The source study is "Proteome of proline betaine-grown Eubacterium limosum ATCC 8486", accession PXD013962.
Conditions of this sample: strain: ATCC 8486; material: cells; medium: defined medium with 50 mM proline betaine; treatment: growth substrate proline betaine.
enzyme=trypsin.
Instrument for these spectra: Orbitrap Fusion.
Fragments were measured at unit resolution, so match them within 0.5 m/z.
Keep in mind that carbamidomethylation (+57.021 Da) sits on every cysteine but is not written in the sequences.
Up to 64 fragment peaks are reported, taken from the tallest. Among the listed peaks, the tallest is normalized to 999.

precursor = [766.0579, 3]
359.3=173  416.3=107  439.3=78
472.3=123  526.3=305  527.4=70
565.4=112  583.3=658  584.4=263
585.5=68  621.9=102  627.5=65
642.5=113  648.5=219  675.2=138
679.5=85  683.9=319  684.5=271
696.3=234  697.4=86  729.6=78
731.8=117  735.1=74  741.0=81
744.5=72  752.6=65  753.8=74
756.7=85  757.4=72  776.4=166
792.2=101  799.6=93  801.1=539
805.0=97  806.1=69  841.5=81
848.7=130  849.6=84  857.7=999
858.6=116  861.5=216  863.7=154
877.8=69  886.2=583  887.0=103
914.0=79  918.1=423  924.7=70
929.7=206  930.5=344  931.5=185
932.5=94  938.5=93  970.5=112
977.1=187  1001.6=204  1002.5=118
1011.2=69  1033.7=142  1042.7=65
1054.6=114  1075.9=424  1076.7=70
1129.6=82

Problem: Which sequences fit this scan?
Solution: SDFVLNHAGILQAYALGSYEK
Conf.: 0.99
Alternatives: none

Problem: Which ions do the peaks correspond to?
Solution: {"439.3": "y3", "526.3": "y4", "583.3": "y5", "696.3": "y6", "930.5": "y8", "1001.6": "y9", "1129.6": "y10", "621.9": "y11++", "924.7": "y17++", "1054.6": "b10", "648.5": "b12++", "683.9": "b13++", "801.1": "b15++", "857.7": "b16++", "886.2": "b17++", "929.7": "b18++", "1011.2": "b19++", "1075.9": "b20++", "848.7": "b16-H2O++", "565.4": "y10++ or y5-H2O", "527.4": "y4 isotope", "697.4": "y6 isotope", "931.5": "y8 isotope", "1002.5": "y9 isotope"}

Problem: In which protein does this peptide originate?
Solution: Proline betaine:corrinoid methyltransferase (mtpB, P0DX09), residues 350 to 370.

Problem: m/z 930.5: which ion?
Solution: The peak at m/z 930.5 belongs to y8, i.e. the last 8 residues (YALGSYEK), charge 1+.

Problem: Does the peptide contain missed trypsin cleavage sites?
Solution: Count: 0.